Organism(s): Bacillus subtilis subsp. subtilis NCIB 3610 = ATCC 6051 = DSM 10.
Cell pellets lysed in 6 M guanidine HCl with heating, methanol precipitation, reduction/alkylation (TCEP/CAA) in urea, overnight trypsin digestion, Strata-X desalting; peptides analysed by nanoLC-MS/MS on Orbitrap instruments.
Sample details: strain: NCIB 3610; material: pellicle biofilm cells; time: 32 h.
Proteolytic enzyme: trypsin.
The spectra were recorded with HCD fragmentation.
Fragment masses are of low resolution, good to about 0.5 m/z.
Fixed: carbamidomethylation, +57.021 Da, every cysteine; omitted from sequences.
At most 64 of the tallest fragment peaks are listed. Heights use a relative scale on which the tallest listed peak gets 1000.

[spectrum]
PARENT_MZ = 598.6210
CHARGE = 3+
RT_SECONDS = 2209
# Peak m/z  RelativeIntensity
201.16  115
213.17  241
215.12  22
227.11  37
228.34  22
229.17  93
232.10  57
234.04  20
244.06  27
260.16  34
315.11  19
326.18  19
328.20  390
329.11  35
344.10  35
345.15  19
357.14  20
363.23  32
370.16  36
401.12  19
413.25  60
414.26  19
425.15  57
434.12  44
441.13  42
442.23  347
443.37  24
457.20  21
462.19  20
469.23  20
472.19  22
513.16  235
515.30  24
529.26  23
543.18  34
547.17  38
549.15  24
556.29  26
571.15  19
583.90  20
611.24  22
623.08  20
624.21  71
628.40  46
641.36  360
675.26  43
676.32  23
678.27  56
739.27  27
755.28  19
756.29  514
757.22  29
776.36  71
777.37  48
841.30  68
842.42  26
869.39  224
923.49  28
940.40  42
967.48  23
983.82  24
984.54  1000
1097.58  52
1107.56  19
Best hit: IDVDANPEVYSESDIK [high]
Formula: C77H120N18O31
Theoretical neutral mass: 1792.8367 Da
Share of listed intensity explained: 23%
Bonds covered: 8 of 15
Protein's organism: Bacillus subtilis
Observed mass: 1792.841 Da
Marked peaks: a2 201.16; b4-H2O^2+ 213.17; b2 229.17; y2 260.16; b3 328.20; b4-H2O 425.15; y4 462.19; y10^2+ 583.90; b6-NH3 611.24; b6 628.40; y6 678.27; y7 841.30; y7 M+1 842.42; y8 940.40